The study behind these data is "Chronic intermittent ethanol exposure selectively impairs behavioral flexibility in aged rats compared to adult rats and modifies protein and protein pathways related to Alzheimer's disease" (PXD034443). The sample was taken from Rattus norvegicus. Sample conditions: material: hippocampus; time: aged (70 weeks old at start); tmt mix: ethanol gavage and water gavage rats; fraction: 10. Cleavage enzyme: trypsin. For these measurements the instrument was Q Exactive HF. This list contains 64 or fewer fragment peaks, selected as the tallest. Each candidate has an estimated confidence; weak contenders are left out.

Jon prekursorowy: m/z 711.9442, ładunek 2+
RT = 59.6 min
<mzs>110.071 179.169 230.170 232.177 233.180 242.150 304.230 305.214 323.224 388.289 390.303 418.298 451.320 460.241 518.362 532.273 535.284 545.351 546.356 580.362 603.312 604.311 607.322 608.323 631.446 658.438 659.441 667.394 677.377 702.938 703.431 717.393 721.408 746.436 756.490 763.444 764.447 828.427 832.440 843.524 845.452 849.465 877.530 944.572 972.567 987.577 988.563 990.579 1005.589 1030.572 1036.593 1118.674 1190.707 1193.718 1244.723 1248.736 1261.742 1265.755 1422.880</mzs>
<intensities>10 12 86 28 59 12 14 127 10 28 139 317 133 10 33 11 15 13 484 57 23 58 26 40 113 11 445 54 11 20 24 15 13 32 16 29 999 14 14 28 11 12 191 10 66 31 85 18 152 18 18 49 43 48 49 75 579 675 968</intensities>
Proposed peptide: [TMTpro]-IQLPSEK[TMTpro]
How sure: 99%
Chemical formula: C52[13C]14H113N11[15N]4O18
Monoisotopic mass: 1421.8739 Da
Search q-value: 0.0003
Measured neutral mass: 1421.874 Da
Labelled peaks: 451.32 [y(1)]; 580.36 [y(2)]; 667.39 [y(3)]; 764.45 [y(4)]; 877.53 [y(5)]; 1005.59 [y(6)]; 418.30 [b(1)]; 546.36 [b(2)]; 659.44 [b(3)]; 756.49 [b(4)]; 843.52 [b(5)]; 972.57 [b(6)]; 746.44 [y(4)-H2O]; 987.58 [y(6)-H2O]; 988.56 [y(6)-NH3]; 390.30 [a(1)]; 518.36 [a(2)]; 631.45 [a(3)]; 944.57 [a(6)]; 702.94 [precursor-H2O^2]; 703.43 [precursor-NH3^2]; 1422.88 [precursor]; 242.15 [int(QL)]; 305.21 [intact tag]